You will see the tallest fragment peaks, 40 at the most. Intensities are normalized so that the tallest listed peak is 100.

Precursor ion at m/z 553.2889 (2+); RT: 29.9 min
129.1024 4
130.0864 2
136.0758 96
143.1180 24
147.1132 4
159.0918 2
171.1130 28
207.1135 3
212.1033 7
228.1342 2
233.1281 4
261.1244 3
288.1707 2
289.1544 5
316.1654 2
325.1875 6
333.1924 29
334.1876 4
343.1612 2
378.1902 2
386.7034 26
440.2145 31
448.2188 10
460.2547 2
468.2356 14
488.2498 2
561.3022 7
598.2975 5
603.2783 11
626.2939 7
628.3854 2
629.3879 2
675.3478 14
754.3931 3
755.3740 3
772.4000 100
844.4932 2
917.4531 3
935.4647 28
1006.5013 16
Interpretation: VAYPNIDWK
Confidence in the match: 99%
Elemental formula: C53H76N12O14
Theoretical neutral mass: 1104.5604 Da
Source protein: Adenylosuccinate lyase (Celly_0145, F0RG20)
Taxon: Cellulophaga lytica
Measured neutral mass: 1104.563 Da
Order not fixed by the main ion series: none
Labelled peaks: 129.1024 [y1-H2O]; 130.0864 [y1-NH3]; 136.0758 [imm Y]; 143.1180 [a2]; 147.1132 [y1]; 159.0918 [imm W]; 171.1130 [b2]; 212.1033 [int PN]; 228.1342 [int NI]; 233.1281 [int YP-CO]; 261.1244 [int YP]; 316.1654 [b3-H2O]; 325.1875 [int PNI]; 333.1924 [y2]; 343.1612 [int NID]; 378.1902 [y6-NH3^2]; 386.7034 [y6^2]; 440.2145 [int PNID]; 448.2188 [y3]; 468.2356 [y7^2]; 488.2498 [int YPNI]; 561.3022 [y4]; 626.2939 [int PNIDW]; 675.3478 [y5]; 754.3931 [y6-H2O]; 755.3740 [b7-H2O]; 772.4000 [y6]; 917.4531 [y7-H2O]; 935.4647 [y7]; 1006.5013 [y8]

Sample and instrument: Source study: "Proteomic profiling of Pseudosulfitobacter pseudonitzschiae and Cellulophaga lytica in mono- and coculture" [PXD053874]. Species listed for the study: Cellulophaga lytica and Pseudosulfitobacter pseudonitzschiae. Sample conditions: material: cells from agar colonies; medium: RMAR agar (1.2% agar). Proteins were subjected to digestion with trypsin. Instrument and fragmentation method: Orbitrap Exploris 480, HCD.